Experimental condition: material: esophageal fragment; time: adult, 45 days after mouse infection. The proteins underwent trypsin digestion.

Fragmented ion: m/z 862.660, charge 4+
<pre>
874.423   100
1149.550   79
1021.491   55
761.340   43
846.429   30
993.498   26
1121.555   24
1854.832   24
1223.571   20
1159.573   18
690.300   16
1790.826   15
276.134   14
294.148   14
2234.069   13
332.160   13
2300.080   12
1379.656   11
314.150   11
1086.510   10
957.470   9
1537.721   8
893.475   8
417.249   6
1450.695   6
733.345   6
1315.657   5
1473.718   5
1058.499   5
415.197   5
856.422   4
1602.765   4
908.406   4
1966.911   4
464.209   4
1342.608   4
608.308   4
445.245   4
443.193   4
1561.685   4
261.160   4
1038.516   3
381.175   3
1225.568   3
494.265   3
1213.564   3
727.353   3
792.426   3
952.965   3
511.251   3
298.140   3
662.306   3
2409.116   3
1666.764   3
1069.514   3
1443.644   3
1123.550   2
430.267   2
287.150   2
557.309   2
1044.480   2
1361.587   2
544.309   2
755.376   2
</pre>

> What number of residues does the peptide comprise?
30 residues in total.

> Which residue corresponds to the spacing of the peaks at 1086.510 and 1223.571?
Taking the difference yields 137.061, in agreement with histidine (H), residue mass 137.059.

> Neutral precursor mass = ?
The neutral mass is 3446.611 Da, from (m/z − 1.00728) × 4.

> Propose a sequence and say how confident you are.
FRC[Carbamidomethyl]PEALFQPSFLGMESAGVHETTFNSIM[Oxidation]K (prob. 0.99)

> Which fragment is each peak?
294.148: y2
494.265: y4
608.308: y5
755.376: y6
856.422: y7
957.470: y8
1086.510: y9
1223.571: y10
1379.656: y12
1450.695: y13
1537.721: y14
1666.764: y15
1854.832: y17
464.209: b3
690.300: b5
761.340: b6
381.175: b6^2+
874.423: b7
1021.491: b8
511.251: b8^2+
1149.550: b9
430.267: y4-CH4SO
544.309: y5-CH4SO
792.426: y7-CH4SO
893.475: y8-CH4SO
1159.573: y10-CH4SO
1315.657: y12-CH4SO
1602.765: y15-CH4SO
1790.826: y17-CH4SO
2409.116: y22-H2O
287.150: b2-NH3
662.306: a5
733.345: a6
846.429: a7
993.498: a8
1121.555: a9
261.160: int(LF)
276.134: int(FQ)
298.140: int(PEA)
314.150: int(PSF-H2O)
332.160: int(PSF)
445.245: int(PSFL)

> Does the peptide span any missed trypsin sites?
1; cleavage was missed after R2.

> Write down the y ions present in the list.
y2, y4, y5, y6, y7, y8, y9, y10, y12, y13, y14, y15 and y17.

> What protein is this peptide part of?
Actin-2 (P53471), residues 256 to 285.

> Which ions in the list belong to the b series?
b3, b5, b6, b7, b8 and b9.